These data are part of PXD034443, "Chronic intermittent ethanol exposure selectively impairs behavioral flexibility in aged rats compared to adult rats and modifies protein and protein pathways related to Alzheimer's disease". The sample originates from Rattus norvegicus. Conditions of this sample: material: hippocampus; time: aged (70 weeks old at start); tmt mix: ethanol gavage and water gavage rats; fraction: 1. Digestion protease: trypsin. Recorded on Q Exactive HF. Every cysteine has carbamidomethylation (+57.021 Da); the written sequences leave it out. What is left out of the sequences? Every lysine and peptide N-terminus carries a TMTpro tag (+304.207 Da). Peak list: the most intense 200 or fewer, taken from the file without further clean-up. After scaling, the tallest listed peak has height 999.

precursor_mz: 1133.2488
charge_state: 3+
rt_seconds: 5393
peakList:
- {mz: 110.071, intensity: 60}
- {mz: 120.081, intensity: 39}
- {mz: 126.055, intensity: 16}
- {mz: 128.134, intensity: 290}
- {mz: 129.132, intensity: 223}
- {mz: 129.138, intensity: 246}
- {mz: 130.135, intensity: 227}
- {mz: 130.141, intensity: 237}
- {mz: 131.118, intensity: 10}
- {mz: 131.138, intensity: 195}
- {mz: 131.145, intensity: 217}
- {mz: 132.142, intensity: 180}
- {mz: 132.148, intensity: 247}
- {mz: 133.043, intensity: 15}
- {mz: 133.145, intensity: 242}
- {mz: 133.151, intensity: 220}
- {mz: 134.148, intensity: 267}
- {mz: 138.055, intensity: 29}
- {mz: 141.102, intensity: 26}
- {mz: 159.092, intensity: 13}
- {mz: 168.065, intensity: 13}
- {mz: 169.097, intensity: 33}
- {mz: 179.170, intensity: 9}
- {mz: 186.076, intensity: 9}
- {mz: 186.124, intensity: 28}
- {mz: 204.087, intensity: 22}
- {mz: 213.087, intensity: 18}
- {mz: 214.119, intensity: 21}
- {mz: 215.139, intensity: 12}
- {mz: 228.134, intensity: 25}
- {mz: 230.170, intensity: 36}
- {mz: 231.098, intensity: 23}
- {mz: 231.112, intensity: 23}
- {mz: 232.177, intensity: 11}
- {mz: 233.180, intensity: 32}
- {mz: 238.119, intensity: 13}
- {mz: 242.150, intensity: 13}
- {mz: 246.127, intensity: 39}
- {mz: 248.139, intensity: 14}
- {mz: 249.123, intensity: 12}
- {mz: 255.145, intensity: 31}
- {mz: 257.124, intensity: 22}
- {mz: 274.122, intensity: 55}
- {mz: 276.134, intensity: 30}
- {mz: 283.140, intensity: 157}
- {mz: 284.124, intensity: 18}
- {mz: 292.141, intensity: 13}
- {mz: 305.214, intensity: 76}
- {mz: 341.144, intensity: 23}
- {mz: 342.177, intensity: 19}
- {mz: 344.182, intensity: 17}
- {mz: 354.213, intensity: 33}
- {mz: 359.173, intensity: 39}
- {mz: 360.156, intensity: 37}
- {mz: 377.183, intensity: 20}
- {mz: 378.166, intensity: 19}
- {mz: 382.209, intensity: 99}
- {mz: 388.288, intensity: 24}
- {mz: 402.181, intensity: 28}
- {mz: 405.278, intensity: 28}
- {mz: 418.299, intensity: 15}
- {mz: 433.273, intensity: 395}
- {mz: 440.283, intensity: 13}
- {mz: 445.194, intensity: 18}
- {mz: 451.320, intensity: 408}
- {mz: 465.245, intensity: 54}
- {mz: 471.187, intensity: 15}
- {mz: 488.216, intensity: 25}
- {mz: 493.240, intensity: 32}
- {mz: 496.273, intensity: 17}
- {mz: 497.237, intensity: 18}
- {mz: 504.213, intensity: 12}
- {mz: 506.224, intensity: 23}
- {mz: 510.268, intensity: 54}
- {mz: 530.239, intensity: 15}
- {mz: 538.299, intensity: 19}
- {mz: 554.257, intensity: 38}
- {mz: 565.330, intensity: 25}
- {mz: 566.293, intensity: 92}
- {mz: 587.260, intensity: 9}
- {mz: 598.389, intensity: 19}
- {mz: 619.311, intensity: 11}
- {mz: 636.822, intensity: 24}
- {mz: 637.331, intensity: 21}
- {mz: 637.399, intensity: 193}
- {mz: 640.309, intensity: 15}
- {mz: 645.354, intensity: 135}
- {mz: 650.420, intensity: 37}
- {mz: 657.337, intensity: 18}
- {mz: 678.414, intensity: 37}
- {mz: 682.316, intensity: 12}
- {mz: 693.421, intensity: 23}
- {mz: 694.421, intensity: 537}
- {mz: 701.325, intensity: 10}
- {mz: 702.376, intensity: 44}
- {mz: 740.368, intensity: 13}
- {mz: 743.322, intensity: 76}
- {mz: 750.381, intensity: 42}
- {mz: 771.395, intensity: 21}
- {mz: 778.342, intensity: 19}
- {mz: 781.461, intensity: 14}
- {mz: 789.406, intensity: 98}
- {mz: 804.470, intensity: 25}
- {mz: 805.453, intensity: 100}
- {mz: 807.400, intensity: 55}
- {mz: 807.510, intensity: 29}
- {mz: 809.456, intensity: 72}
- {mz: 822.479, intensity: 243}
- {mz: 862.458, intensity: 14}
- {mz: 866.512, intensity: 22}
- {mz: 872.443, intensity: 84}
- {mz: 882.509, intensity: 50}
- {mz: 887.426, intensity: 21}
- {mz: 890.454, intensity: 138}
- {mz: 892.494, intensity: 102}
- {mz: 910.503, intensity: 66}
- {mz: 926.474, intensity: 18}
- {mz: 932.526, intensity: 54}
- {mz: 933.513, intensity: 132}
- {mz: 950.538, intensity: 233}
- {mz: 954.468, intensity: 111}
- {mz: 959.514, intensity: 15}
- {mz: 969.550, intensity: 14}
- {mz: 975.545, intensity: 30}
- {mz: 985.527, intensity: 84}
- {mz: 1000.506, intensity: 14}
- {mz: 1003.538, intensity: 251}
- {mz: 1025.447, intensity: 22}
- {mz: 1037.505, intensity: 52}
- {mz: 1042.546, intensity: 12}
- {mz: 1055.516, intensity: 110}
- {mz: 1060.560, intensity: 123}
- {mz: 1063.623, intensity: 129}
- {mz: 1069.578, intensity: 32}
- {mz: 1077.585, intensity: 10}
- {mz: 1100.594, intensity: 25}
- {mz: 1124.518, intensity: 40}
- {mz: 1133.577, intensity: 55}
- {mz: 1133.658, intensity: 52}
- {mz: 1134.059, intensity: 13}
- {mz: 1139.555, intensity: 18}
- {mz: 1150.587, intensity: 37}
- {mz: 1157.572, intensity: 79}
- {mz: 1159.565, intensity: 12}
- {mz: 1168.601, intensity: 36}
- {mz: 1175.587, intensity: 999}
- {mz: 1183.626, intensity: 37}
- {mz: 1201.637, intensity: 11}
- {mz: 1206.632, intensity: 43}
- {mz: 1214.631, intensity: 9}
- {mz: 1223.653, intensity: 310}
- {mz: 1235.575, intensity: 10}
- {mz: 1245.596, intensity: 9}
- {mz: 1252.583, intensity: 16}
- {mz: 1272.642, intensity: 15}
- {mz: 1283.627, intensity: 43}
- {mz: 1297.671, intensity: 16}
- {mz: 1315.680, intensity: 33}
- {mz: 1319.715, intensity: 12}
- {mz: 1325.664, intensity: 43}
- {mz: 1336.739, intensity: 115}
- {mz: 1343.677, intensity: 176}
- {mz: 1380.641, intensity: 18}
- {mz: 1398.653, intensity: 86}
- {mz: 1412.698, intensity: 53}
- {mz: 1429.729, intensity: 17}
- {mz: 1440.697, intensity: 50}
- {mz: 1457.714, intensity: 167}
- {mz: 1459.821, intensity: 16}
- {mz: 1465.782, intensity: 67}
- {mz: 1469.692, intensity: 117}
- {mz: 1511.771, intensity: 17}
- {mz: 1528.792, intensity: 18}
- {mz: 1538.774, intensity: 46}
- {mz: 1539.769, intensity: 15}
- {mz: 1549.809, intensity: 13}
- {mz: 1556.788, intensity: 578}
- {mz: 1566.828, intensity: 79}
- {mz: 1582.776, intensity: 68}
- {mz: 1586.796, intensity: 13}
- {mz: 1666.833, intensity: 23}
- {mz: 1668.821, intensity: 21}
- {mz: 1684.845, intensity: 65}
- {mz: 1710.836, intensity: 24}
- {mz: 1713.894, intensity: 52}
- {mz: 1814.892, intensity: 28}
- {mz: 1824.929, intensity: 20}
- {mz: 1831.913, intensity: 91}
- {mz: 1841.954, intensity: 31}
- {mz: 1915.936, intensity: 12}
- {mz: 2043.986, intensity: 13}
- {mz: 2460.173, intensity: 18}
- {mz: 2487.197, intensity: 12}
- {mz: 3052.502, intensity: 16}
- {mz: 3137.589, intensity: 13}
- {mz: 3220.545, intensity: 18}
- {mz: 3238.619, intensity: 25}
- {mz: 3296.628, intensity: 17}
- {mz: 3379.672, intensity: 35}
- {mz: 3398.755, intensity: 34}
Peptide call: QPDGSTLGDPANVQFTEICIQQGWK, probability 0.99
Modifications: only the fixed ones
Calculated monoisotopic mass: 3396.7269 Da
Error: -0.7 ppm
Intensity explained: 78%
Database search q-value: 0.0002
Protein match: Nitric oxide synthase 1 (Nos1, P29476)
Location: 487-511
Identified fragments: imm F at 120.081; tag reporter at 128.134; tag reporter at 129.132; tag reporter at 129.138; tag reporter at 130.135; tag reporter at 130.141; tag reporter at 131.138; tag reporter at 131.145; tag reporter at 132.142; tag reporter at 132.148; imm C(cam) at 133.043; tag reporter at 133.145; tag reporter at 133.151; tag reporter at 134.148; int PA-CO at 141.102; imm W at 159.092; int PA at 169.097; int NV-CO at 186.124; int PD at 213.087; int NV at 214.119; int TL at 215.139; int VQ at 228.134; int TE at 231.098; int FT-H2O at 231.112; int IQ at 242.150; int IC-CO at 246.127; int QF-CO at 248.139; int FT at 249.123; int QQ at 257.124; int IC at 274.122; int QF at 276.134; int PAN at 283.140; int DPA at 284.124; intact tag at 305.214; int GDPA at 341.144; int NVQ at 342.177; int TEI at 344.182; int QFT-H2O at 359.173; int FTE-H2O at 360.156; int QFT at 377.183; int FTE at 378.166; int PANV at 382.209; int CIQ at 402.181; a1+ at 405.278; b1+ at 433.273; y1+ at 451.320; int TEIC at 504.213; int QFTE at 506.224; int PANVQ at 510.268; int CIQQ at 530.239; y2+ at 637.399; b3+ at 645.354; int PANVQF at 657.337; y3+ at 694.421; b4+ at 702.376; b5-H2O+ at 771.395; b5+ at 789.406; y4-H2O+ at 804.470; y4-NH3+ at 805.453; y4+ at 822.479; a6+ at 862.458; b6-H2O+ at 872.443; b6+ at 890.454; y5-NH3+ at 933.513; y5+ at 950.538; a7+ at 975.545; b7-H2O+ at 985.527; b7+ at 1003.538; b8-H2O+ at 1042.546; b8+ at 1060.560; y6+ at 1063.623; b9-H2O+ at 1157.572; b9+ at 1175.587; y7-NH3+ at 1206.632; y7+ at 1223.653; b10+ at 1272.642; a11+ at 1315.680; y8-NH3+ at 1319.715; b11-H2O+ at 1325.664; y8+ at 1336.739; b11+ at 1343.677; a12+ at 1429.729; b12-NH3+ at 1440.697; b12+ at 1457.714; y9+ at 1465.782; a13+ at 1528.792; b13-H2O+ at 1538.774; b13-H2O+ iso1 at 1539.769; y10-NH3+ at 1549.809; b13+ at 1556.788; y10+ at 1566.828; b14-H2O+ at 1666.833; b14+ at 1684.845; y11+ at 1713.894; b15-NH3+ at 1814.892; y12-NH3+ at 1824.929; b15+ at 1831.913; y12+ at 1841.954; b16-NH3+ at 1915.936; b17-H2O+ at 2043.986